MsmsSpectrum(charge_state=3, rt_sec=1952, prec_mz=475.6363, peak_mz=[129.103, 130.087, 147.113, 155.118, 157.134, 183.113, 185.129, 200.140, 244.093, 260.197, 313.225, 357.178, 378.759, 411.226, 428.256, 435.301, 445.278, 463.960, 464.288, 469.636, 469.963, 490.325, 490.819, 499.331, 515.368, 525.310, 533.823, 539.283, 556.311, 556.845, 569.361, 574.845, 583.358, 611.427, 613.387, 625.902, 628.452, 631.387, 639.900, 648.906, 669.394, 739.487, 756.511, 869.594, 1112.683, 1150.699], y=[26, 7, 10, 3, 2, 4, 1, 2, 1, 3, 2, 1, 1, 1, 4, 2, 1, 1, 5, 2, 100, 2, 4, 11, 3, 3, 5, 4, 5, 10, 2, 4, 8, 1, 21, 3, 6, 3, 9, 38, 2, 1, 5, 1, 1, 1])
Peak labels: y1 (147.11), y2 (260.20), y4 (515.37), y5 (628.45), y6 (756.51), y6^2 (378.76), y7 (869.59), y7^2 (435.30), y8^2 (499.33), y9 (1112.68), y9^2 (556.85), y10^2 (613.39), y11^2 (648.91), b2 (200.14), b3 (313.23), b4 (428.26), b5 (556.31), b6 (669.39), b9^2 (533.82), b10^2 (583.36), b11^2 (639.90), y1-18 (129.10), y1-17 (130.09), y5-17 (611.43), y6-17 (739.49), y8-17^2 (490.82), b2-17 (183.11), b4-17 (411.23), b5-17 (539.28), b9-17^2 (525.31), b10-17^2 (574.85), b11-17^2 (631.39), p-18^3 (469.64), p-17^3 (469.96), internal AI-28 (157.13), internal AI (185.13), internal DQ (244.09), internal IDQ (357.18)
Peptide call: KAIDQLQLRVLK (0.99)
Molecular formula: C64H117N19O17
Calculated mass: 1423.8875 Da
Precursor error: -0.3 ppm
Matched intensity: 95%
Bonds covered: 11 of 11

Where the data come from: Sample conditions: run type: standard. The data were collected using HCD fragmentation. No biological sample was used; the peptides were synthesised.